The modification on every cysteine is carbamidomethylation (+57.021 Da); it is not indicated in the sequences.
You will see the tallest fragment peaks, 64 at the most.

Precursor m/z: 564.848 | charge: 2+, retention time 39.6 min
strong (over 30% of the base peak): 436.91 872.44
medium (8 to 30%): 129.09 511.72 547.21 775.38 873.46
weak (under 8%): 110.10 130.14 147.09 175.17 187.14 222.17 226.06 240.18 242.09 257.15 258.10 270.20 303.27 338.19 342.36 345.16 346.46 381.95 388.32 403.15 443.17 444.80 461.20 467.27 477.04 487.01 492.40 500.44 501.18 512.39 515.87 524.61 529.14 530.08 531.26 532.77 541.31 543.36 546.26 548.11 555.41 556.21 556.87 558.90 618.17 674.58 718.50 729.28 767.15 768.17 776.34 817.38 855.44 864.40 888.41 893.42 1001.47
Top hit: KKPPIQYVR (0.99)
Calculated mass: 1127.6815 Da
Explained intensity: 56%
Measured neutral mass: 1127.681 Da
Residues whose order the peaks leave open: P4-V8
Matched peaks: 175.17 [y1]; 240.18 [b2-NH3]; 388.32 [y6 2+]; 436.91 [y7 2+]; 546.26 [b5-H2O]; 547.21 [b5-NH3 or y4-H2O]; 775.38 [y6]; 776.34 [y6 M+1]; 872.44 [y7]; 873.46 [y7 M+1]

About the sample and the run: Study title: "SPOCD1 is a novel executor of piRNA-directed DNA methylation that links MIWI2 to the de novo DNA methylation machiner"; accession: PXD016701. The sample was obtained from Mus musculus. Conditions of this sample: material: foetal testis; time: embryonic day 16.5; genotype: Spocd1 HA-tagged (Spocd1HA/+); treatment: benzonase; extract: anti-HA immunoprecipitation. Proteolytic enzyme: trypsin. MS/MS on Orbitrap Fusion Lumos, fragmentation by HCD. Fragment masses are of low resolution, good to about 0.5 m/z.